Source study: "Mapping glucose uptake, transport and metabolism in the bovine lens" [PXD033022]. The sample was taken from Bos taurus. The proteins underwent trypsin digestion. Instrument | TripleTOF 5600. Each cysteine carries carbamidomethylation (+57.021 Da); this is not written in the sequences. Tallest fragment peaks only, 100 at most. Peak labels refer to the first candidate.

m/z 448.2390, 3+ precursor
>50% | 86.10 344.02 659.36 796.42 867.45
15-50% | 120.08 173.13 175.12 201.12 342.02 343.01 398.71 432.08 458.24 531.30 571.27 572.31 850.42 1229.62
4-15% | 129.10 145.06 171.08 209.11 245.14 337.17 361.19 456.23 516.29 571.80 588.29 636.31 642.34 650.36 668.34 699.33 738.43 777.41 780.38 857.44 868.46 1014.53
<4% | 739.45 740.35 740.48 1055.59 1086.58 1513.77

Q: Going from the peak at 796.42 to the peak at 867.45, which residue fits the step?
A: A gap of 71.03 fits alanine (A), residue mass 71.04.

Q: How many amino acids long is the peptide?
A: Residues: 12.

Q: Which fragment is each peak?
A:
- 175.12: y_1
- 531.30: y_4
- 659.36: y_5
- 796.42: y_6
- 398.71: y_6^2+
- 867.45: y_7
- 1014.53: y_8
- 571.80: y_10^2+
- 1229.62: y_11
- 201.12: b_2
- 642.34: y_5-NH3
- 850.42: y_7-NH3
- 458.24: b_5-H2O
- 173.13: a_2
- 86.10: imm(L/I)
- 120.08: imm(F)

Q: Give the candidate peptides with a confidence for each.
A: LSGAFAHQGLWR (0.99)

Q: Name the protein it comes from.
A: Lens fiber membrane intrinsic protein (LIM2, P20274), residues 33 to 44.

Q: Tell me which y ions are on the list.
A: y1, y4, y5, y6, y7, y8, y10 and y11.

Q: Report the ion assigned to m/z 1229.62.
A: The m/z 1229.62 peak is y_11, meaning the last 11 residues (SGAFAHQGLWR), charge 1+.

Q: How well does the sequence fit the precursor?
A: Computed m/z 448.2387, giving +0.7 ppm error.